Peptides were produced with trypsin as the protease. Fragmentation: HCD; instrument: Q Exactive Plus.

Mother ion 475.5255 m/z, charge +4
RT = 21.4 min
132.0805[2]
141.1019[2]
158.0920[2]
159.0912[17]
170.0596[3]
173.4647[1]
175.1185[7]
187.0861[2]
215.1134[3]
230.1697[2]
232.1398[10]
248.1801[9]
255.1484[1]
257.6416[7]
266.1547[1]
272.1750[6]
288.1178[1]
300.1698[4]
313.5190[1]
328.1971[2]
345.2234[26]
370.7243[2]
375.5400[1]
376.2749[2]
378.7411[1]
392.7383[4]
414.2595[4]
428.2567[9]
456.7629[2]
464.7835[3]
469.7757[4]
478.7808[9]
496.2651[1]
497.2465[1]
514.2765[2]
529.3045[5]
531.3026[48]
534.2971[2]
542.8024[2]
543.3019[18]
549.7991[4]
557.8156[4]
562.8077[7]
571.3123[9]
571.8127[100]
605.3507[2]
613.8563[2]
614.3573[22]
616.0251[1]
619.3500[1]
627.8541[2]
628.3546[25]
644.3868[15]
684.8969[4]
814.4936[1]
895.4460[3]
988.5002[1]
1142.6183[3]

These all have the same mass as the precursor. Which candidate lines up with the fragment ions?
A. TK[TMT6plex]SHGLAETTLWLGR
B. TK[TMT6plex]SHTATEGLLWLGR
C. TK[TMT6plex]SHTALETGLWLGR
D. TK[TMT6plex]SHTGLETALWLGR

Answer: B (TK[TMT6plex]SHTATEGLLWLGR). Ion types: b and y; matched: 8 for A, 13 for B, 8 for C and 8 for D.

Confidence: fairly confident, 90%
Matched peaks:
158.0920: y1-NH3
159.0912: immonium W
175.1185: y1
215.1134: y2-NH3
230.1697: tag ion
232.1398: y2
257.6416: y4-NH3(2+)
266.1547: y4(2+)
272.1750: int. LW-CO
288.1178: int. TEG
300.1698: int. LW
328.1971: y3-NH3
345.2234: y3
370.7243: y6-NH3(2+)
469.7757: b7-H2O(2+)
478.7808: b7(2+)
514.2765: y4-NH3
531.3026: y4
534.2971: b8-H2O(2+)
543.3019: b8(2+)
549.7991: y10-NH3(2+)
562.8077: b9-H2O(2+)
571.8127: b9(2+)
619.3500: b10-H2O(2+)
628.3546: b10(2+)
644.3868: y5
684.8969: b11(2+)
814.4936: y7
1142.6183: b9